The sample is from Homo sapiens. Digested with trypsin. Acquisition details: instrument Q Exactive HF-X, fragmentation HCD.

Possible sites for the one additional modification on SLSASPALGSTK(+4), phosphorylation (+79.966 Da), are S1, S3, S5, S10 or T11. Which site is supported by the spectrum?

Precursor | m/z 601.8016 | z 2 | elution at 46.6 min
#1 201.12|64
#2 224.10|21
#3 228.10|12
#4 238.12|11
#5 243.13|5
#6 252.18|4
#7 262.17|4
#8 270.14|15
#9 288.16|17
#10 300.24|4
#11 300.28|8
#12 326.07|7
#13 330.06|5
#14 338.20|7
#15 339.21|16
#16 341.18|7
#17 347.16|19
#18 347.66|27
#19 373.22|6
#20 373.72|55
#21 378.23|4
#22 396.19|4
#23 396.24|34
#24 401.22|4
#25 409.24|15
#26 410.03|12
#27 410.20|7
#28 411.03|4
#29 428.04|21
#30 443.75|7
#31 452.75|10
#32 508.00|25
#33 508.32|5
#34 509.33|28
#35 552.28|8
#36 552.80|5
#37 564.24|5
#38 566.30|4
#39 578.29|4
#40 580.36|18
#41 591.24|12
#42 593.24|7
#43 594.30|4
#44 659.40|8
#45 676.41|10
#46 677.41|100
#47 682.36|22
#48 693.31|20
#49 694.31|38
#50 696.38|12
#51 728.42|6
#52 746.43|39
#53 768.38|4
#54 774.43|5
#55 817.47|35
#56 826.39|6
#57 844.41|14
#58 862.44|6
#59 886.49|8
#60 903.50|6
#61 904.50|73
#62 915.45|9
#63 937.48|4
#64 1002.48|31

Evidence: b3 at 288.16, y8 at 844.41 and y9 at 915.45. Fits S5. Does not fit S3. Checked against b2 at 201.12, b3 at 288.16 and y10 at 1002.48: S5 fits, no fit for S1. Ion evidence (y4 at 396.24, y6 at 580.36 and y7 at 677.41) fits S5, not S10. The site is S5, that is, SLSAS(ph)PALGSTK(+4).

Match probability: 0.99
Peak assignments: y2 = 252.18 | y4 = 396.24 | y6 = 580.36 | y7 = 677.41 | y7^2 = 339.21 | y8 = 844.41 | y9 = 915.45 | y10 = 1002.48 | b2 = 201.12 | b3 = 288.16 | y4-H2O = 378.23 | y7-H2O = 659.40 | y8-H3PO4 = 746.43 | y8-H3PO4^2 = 373.72 | y9-H3PO4 = 817.47 | y9-H3PO4^2 = 409.24 | y10-H3PO4 = 904.50 | y10-H3PO4^2 = 452.75 | b3-H2O = 270.14 | b4-H2O = 341.18 | int(SAS(ph)) = 326.07